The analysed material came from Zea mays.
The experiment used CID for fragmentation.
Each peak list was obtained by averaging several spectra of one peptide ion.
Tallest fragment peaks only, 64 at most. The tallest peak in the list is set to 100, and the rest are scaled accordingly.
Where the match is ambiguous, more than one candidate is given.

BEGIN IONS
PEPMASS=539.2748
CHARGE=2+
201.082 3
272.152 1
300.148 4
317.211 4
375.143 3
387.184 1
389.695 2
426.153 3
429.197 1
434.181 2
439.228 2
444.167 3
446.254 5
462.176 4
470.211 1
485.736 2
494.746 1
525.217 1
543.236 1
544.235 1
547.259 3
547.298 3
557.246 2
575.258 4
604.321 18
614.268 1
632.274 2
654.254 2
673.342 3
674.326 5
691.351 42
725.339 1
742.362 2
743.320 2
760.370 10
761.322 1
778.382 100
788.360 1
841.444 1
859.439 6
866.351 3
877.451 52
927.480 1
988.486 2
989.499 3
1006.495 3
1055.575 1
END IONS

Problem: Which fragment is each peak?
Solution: 317.211 -> y3 +IGK | 446.254 -> y4 +E | 547.298 -> y5 +T | 604.321 -> y6 +G | 691.351 -> y7 +S | 778.382 -> y8 +S | 389.695 -> y8(2+) | 877.451 -> y9 +V | 439.228 -> y9(2+) | 1006.495 -> y10 +E | 201.082 -> b2 +AE | 300.148 -> b3 +V | 387.184 -> b4 +S | 632.274 -> b7 +SGT | 761.322 -> b8 +E | 673.342 -> y7-H2O | 674.326 -> y7-NH3 | 760.370 -> y8-H2O | 859.439 -> y9-H2O | 988.486 -> y10-H2O | 494.746 -> y10-H2O(2+) | 614.268 -> b7-H2O | 743.320 -> b8-H2O | 272.152 -> a3 | 375.143 -> int. SGTE

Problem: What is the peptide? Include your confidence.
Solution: AEVSSGTEIGK, confident, 99%

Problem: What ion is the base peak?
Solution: The ion at m/z 778.382 is y8, corresponding to the last 8 residues (SSGTEIGK), charge 1+.

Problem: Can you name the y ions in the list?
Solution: y3, y4, y5, y6, y7, y8, y9 and y10.

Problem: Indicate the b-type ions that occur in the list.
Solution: b2, b3, b4, b7 and b8.

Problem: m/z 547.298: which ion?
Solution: That peak, m/z 547.298, is y5: the last 5 residues (TEIGK), charge 1+.